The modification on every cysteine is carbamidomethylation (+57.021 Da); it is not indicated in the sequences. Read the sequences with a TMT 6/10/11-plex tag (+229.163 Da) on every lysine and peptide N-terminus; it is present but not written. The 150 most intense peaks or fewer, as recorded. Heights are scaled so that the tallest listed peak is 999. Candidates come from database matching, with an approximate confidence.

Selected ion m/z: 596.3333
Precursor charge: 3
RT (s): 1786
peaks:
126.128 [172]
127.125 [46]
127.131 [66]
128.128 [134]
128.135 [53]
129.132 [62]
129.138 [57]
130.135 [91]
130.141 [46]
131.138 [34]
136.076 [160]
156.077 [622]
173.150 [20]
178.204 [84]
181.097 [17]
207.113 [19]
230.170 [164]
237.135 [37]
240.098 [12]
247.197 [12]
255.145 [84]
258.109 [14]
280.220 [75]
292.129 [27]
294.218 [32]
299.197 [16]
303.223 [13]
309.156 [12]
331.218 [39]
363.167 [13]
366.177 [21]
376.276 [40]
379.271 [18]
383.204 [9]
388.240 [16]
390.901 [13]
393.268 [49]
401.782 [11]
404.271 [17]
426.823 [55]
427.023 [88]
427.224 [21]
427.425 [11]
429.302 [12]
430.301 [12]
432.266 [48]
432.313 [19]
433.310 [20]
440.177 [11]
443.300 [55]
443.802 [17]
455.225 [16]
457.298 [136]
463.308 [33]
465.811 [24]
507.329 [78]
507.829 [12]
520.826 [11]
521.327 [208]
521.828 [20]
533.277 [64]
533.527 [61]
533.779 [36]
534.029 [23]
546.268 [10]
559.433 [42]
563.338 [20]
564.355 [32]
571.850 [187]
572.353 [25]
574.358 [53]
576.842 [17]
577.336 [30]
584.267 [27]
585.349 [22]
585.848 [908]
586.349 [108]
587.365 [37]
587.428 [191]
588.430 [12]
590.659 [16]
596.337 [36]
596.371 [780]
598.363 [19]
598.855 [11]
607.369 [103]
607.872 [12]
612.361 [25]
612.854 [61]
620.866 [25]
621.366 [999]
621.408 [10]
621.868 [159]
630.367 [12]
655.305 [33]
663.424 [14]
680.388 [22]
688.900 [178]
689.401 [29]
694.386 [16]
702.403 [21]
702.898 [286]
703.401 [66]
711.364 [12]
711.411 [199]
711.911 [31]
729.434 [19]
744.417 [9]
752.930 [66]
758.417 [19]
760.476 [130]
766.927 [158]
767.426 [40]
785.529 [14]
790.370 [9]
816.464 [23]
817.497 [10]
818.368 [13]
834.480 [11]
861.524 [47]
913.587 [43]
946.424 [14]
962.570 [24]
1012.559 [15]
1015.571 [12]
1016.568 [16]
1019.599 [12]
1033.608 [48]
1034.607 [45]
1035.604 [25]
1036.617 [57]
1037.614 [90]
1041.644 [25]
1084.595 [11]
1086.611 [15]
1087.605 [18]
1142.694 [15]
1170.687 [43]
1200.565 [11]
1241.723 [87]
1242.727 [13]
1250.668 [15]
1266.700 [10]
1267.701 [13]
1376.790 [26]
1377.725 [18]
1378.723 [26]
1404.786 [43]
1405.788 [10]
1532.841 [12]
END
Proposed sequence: KPTQQEAYQVH (99%)
PTMs: only the fixed ones; Chemical formula: C74[13C]8H129N19[15N]2O23; Explained intensity: 61%; Bonds covered: 9 of 10; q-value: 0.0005; From protein: Choline dehydrogenase, mitochondrial (Chdh, Q8BJ64); Residues: 415-425; Organism: Mus musculus; Precursor neutral mass: 1785.978 Da; Termini: one end was not made by the enzyme; Residues whose order the peaks leave open: P2-T3
Identified fragments: reporter 126.128 | reporter 127.125 | reporter 127.131 | reporter 128.128 | reporter 128.135 | reporter 129.132 | reporter 129.138 | reporter 130.135 | reporter 130.141 | reporter 131.138 | imm Y 136.076 | y1 156.077 | cleaved tag 230.170 | y2-H2O 237.135 | internal-QE-H2O 240.098 | y2 255.145 | internal-QE 258.109 | internal-YQ 292.129 | b1²⁺ 294.218 | y5²⁺ 309.156 | internal-AYQ 363.167 | y3-NH3 366.177 | y3 383.204 | b3²⁺ 393.268 | internal-PTQQ 455.225 | b4²⁺ 457.298 | b5²⁺ 521.327 | b5²⁺ 13C 521.828 | y4 546.268 | a1 559.433 | b6-H2O²⁺ 576.842 | b6-NH3²⁺ 577.336 | internal-PTQQE 584.267 | b6²⁺ 585.848 | b6²⁺ 13C 586.349 | b1 587.428 | b1 13C 588.430 | precursor-NH3³⁺ 590.659 | precursor³⁺ 596.337 | b7-H2O²⁺ 612.361 | b7-NH3²⁺ 612.854 | b7²⁺ 621.366 | b7²⁺ 13C 621.868 | internal-PTQQEA 655.305 | b8-NH3²⁺ 694.386 | b8²⁺ 702.898 | b8²⁺ 13C 703.401 | b9-NH3²⁺ 758.417 | b9²⁺ 766.927 | b9²⁺ 13C 767.426 | b3 785.529 | b10²⁺ 816.464 | b4 913.587 | b5 1041.644 | a6 1142.694 | b6 1170.687 | y10 1200.565 | b7 1241.723 | b7 13C 1242.727 | a8 1376.790 | b8 1404.786 | b8 13C 1405.788 | b9 1532.841

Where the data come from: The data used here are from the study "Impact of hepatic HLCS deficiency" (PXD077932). The sample was taken from Mus musculus. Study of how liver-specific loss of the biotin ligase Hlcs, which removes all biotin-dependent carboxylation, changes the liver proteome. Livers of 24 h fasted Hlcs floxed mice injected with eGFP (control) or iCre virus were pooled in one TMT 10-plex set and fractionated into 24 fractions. Experimental condition: run type: fraction series; material: liver; genotype: Hlcs floxed; time: 24 h fasted; tmt mix: eGFP-injected control and iCre-injected Hlcs liver knockout; fraction: 4. Enzymatic digestion was performed using trypsin. Spectra were acquired by HCD fragmentation; the instrument was Orbitrap Fusion Lumos.